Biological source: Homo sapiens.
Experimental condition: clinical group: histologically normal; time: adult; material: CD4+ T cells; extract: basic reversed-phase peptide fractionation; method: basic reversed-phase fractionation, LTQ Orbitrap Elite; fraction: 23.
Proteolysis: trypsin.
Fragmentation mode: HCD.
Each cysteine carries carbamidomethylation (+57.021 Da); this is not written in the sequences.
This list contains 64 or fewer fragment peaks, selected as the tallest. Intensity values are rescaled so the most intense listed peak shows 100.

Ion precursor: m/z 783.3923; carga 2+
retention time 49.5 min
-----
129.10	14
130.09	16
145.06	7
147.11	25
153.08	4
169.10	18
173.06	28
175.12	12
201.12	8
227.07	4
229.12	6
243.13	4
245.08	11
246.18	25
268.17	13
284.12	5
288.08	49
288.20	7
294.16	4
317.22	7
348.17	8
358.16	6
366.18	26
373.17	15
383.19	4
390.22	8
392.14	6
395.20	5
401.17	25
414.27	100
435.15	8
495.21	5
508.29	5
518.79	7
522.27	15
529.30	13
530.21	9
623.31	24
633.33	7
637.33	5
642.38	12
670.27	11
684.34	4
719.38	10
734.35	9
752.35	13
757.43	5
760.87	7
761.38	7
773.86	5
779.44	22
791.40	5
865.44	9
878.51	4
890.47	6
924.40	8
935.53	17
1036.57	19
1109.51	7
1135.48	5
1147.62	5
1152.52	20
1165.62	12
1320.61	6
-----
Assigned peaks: y1-H2O at 129.10 | y1-NH3 at 130.09 | a1 at 145.06 | y1 at 147.11 | internal PA at 169.10 | b1 at 173.06 | internal DL-CO at 201.12 | internal DL at 229.12 | internal LE at 243.13 | y2 at 246.18 | internal PAV at 268.17 | internal DPA at 284.12 | b2 at 288.08 | internal GVH at 294.16 | y3 at 317.22 | internal DLE at 358.16 | internal HLD at 366.18 | a3 at 373.17 | internal DPAV at 383.19 | y7++ at 390.22 | internal TGVH at 395.20 | b3 at 401.17 | y4 at 414.27 | y10++ at 518.79 | y5 at 529.30 | b4 at 530.21 | y6 at 642.38 | b6-H2O at 670.27 | y7 at 779.44 | y8 at 878.51 | b8 at 924.40 | y9 at 935.53 | y10 at 1036.57 | y11-H2O at 1147.62 | b10 at 1152.52 | y11 at 1165.62 | b12 at 1320.61
Ranked matches:
* [Carbamyl]-EDLETGVHLDPAVK: very high, 99%
Monoisotopic mass: 1564.7733 Da
Precursor mass error: -2.1 ppm
Bonds covered: 13 of 13
Taxon: Homo sapiens
Observed mass: 1564.770 Da